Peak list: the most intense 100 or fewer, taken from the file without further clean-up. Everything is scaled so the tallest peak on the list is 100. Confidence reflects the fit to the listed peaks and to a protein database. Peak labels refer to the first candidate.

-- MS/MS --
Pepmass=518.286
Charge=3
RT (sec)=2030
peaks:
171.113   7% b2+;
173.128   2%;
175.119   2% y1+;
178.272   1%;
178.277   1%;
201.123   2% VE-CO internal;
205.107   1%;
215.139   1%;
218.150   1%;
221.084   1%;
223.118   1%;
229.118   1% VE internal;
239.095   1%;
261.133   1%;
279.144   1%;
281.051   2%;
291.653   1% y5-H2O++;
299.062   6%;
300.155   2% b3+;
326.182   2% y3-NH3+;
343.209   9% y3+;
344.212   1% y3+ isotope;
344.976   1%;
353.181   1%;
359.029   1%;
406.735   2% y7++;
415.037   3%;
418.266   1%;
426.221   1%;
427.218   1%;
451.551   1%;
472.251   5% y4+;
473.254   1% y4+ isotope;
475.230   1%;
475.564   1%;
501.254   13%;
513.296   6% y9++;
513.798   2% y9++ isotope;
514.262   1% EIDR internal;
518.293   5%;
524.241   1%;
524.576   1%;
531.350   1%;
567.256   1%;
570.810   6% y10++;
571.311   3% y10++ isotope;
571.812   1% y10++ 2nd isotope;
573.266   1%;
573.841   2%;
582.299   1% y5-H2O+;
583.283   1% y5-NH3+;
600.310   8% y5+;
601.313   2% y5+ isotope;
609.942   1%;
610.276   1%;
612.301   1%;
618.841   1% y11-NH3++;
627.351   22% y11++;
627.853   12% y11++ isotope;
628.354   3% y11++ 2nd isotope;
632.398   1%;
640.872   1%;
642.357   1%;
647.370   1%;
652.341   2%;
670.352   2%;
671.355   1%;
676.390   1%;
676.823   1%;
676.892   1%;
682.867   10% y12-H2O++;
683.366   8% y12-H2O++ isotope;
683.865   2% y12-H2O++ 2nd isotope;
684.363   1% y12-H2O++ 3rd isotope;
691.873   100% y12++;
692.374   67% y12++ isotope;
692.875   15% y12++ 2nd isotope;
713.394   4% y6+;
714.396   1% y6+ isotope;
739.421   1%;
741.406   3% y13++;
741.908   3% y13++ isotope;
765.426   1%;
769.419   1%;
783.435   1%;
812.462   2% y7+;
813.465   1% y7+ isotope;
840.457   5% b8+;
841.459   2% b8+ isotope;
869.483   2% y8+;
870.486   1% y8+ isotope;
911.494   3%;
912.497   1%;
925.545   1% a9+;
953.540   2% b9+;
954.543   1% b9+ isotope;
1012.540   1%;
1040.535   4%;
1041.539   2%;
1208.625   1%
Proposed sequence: AVEIDRGVIQEPAR
Estimated confidence: 99%
Runners-up: n/a
Mods: none; Formula: C66H113N21O22; Theoretical neutral mass: 1551.8369 Da; Intensity explained: 80%; Protein match: DNA replication licensing factor MCM4 (MCM4, P30665); Specificity: one end was not made by the enzyme; Order not shown by the fragments: P12-A13

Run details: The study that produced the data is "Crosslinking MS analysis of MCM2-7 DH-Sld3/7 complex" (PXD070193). This one is from Saccharomyces cerevisiae. Conditions of this sample: run type: fraction series; material: purified MCM2-7 double hexamer-Sld3/Sld7 protein complex; treatment: BS3 crosslinking; dose: 5 mM BS3; extract: tryptic peptides, size exclusion enriched crosslinked peptides; fraction: SEC fraction 10. The digest was prepared with trypsin. Spectra from Orbitrap Fusion Lumos.